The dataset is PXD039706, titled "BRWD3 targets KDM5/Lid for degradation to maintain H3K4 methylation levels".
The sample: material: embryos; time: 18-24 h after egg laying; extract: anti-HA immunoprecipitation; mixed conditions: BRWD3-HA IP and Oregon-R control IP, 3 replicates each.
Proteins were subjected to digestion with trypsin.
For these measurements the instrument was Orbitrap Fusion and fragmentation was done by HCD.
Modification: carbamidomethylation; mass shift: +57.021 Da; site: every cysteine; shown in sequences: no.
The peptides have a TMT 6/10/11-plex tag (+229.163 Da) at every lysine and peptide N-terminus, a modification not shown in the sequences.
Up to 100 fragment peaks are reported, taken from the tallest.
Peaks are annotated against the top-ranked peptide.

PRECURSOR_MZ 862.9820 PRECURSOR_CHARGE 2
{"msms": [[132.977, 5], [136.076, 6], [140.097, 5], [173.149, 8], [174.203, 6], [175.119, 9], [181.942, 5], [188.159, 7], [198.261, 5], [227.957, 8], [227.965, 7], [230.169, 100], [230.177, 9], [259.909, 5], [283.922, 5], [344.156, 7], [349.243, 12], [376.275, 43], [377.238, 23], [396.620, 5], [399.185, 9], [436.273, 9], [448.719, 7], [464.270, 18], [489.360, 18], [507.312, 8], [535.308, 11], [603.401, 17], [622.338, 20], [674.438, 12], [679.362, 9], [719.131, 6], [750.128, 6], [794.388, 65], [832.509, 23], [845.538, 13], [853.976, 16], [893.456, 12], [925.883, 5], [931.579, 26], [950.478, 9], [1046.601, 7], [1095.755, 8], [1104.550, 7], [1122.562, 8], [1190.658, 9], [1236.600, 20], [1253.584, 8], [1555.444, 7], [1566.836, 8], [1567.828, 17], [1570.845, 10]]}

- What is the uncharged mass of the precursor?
  1723.949 Da. Working: subtract the proton mass 1.00728 from the m/z, then multiply by 2.

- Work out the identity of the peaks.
  y1 +K (376.275); y2 +I (489.360); y3 +N (603.401); y4 +A (674.438); y6 +GT (832.509); y7 +V (931.579); y8 +D (1046.601); y10 +SG (1190.658); b1 +F (377.238); b2 +S (464.270); b3 +A (535.308); b4 +S (622.338); b5 +G (679.362); b6 +D (794.388); b7 +V (893.456); b8 +G (950.478); b10 +TA (1122.562); b11 +N (1236.600); b10-H2O (1104.550); a1 (349.243); a2 (436.273); a3 (507.312); precursor-H2O++ (853.976); int(GTAN) (344.156); whole tag (230.169)

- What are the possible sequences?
  FSASGDVGTANIK, very high, 99%

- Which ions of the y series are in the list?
  y1, y2, y3, y4, y6, y7, y8 and y10.

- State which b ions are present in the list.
  b1, b2, b3, b4, b5, b6, b7, b8, b10 and b11.

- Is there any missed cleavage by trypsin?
  Zero missed sites.

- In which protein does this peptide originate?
  Proliferating cell nuclear antigen (PCNA, P17917), residues 169 to 181.